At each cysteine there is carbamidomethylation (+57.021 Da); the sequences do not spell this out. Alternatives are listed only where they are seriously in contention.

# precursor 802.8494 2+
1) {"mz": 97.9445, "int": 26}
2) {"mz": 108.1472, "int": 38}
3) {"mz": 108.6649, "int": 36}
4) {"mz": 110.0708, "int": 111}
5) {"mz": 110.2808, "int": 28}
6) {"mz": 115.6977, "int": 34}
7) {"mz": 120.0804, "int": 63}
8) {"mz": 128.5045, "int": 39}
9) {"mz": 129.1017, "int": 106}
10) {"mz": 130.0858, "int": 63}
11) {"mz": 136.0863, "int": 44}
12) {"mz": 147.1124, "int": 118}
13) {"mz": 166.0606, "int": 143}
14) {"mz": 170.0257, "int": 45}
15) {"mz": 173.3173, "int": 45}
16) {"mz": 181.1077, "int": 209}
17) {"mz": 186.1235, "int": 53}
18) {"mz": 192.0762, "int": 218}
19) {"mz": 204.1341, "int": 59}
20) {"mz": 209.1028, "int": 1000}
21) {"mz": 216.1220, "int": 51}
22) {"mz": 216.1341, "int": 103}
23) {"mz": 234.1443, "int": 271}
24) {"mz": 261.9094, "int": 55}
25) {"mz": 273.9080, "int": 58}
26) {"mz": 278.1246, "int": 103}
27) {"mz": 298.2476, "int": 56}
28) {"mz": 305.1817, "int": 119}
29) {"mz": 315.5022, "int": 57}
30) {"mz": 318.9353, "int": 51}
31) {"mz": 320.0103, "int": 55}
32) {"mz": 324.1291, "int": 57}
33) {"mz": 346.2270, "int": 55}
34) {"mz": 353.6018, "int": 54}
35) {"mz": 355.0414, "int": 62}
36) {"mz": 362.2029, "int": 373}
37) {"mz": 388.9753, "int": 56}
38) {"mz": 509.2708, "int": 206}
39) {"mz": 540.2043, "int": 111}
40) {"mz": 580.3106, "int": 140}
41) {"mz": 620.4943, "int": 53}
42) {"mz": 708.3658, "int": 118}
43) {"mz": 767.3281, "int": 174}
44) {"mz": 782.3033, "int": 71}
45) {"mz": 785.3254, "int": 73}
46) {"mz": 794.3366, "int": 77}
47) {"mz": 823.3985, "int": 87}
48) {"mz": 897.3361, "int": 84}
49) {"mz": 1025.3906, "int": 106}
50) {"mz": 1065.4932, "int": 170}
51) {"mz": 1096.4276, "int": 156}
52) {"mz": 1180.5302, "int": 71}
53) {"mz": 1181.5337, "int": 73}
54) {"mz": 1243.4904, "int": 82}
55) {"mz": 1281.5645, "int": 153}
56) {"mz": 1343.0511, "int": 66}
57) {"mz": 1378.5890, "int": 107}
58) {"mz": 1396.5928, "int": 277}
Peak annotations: 147.1124 = y1 | 234.1443 = y2 | 305.1817 = y3 | 362.2029 = y4 | 509.2708 = y5 | 580.3106 = y6 | 708.3658 = y7 | 823.3985 = y8 | 1065.4932 = y10 | 1180.5302 = y11 | 1281.5645 = y12 | 1396.5928 = y13 | 767.3281 = y14 2+ | 209.1028 = b2 | 324.1291 = b3 | 540.2043 = b5 | 782.3033 = b7 | 897.3361 = b8 | 1025.3906 = b9 | 1096.4276 = b10 | 1243.4904 = b11 | 129.1017 = y1-H2O | 130.0858 = y1-NH3 | 216.1341 = y2-H2O | 1378.5890 = y13-H2O | 181.1077 = a2 | 794.3366 = precursor-NH3 2+ | 110.0708 = Imm-H | 120.0804 = Imm-F | 1181.5337 = y11 isotope
Candidate: AHS[+27.9949]TDNQDQAFGASK
Conf.: 90%
Close rivals: n/a
Error: -1.3 ppm; Explained intensity: 74%; Cleavages seen: 13 of 14; Order taken from the database: N6-Q7

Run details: The analysed material came from Prevotella intermedia ATCC 25611 = DSM 20706. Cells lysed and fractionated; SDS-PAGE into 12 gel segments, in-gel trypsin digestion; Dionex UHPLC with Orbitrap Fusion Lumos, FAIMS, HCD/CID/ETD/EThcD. enzyme=trypsin. Source instrument: Orbitrap Fusion Lumos.